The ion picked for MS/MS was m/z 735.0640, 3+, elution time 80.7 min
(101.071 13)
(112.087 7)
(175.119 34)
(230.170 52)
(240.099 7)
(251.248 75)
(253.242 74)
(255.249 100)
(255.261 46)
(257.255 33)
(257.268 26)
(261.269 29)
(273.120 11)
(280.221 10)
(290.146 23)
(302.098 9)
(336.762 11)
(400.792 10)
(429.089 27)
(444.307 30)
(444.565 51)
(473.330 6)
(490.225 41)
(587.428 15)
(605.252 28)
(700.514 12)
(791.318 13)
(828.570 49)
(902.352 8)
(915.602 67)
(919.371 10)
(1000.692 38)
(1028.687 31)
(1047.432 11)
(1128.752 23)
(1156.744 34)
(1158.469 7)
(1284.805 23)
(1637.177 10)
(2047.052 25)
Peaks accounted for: y1 +R 175.12 | y2 +D 290.15 | y4 +AE 490.23 | y5 +D 605.25 | y7 +AD 791.32 | y8 +Q 919.37 | y9 +Q 1047.43 | b1 +(tmt)-K(tmt) 587.43 | b2 +I 700.51 | b3 +Q 828.57 | b4 +S 915.60 | b5 +L 1028.69 | b6 +Q 1156.74 | b7 +Q 1284.81 | y2-NH3 273.12 | y8-NH3 902.35 | y10-NH3 1158.47 | a5 1000.69 | a6 1128.75 | internal-ADD 302.10 | imm Q 101.07 | imm R-NH3 112.09 | tag ion 230.17
Putative peptide: (tmt)-K(tmt)IQSLQQQADDAEDR
Confidence: 99%
PTMs: a TMT 6/10/11-plex tag on the N-terminus and a TMT 6/10/11-plex tag on K1
Chemical formula: C86[13C]8H157N25[15N]2O33
Theoretical neutral mass: 2202.1646 Da
Matched intensity: 50%
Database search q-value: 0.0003
Protein match: Tropomyosin 4a (A0A3Q2C9B2)
Position in protein: 13-27
Measured neutral mass: 2202.170 Da
Order taken from the database: A9-D10, A12-E13

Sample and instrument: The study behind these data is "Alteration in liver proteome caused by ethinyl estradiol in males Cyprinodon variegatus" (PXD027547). The sample material stems from Cyprinodon variegatus. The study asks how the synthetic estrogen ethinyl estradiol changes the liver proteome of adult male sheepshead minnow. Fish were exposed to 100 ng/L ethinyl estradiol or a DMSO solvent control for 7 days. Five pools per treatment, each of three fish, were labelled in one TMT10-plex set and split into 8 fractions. Recorded for this sample: run type: fraction series; material: liver; sex: male; TMT mix: 5 ethinyl estradiol 100 ng/L pools and 5 solvent control (DMSO) pools; time: 7 days exposure. Protease used: trypsin. Note that the instrument was LTQ Orbitrap Elite.